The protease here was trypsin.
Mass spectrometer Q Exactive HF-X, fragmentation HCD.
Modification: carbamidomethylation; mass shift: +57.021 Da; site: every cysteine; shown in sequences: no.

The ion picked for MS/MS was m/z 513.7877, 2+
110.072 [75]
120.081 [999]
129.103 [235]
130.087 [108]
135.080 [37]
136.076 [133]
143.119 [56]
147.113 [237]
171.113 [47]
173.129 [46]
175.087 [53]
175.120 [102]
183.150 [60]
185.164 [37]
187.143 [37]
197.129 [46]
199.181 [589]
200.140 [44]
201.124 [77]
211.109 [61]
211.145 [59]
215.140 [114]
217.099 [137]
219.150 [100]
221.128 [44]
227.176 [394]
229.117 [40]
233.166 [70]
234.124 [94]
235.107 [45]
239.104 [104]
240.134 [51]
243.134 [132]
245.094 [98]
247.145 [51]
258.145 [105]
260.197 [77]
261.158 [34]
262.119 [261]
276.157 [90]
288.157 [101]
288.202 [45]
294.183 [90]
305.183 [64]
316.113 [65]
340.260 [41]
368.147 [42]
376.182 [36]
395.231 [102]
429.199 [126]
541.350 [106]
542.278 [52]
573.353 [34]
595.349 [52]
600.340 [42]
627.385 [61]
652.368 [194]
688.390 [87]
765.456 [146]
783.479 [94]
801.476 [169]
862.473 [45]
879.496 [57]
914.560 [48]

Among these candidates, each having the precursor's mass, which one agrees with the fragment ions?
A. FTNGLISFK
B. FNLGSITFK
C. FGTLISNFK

Choice B (FNLGSITFK). b and y ions that find a matching peak: 3 for A, 8 for B and 3 for C.

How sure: 99%
Annotated peaks:
120.081 imm F
129.103 y1-18
130.087 y1-17
147.113 y1
234.124 a2
240.134 internal-LGS-18
245.094 b2-17
258.145 internal-LGS
262.119 b2
294.183 y2
395.231 y3
595.349 y5
652.368 y6
765.456 y7
862.473 y8-17
879.496 y8
Probable co-eluting peptide: LLIDEAILK (2+, m/z 514.33): b2 227.176, y2 260.197, b3 340.260, y6 688.390, y7 801.476, y8 914.560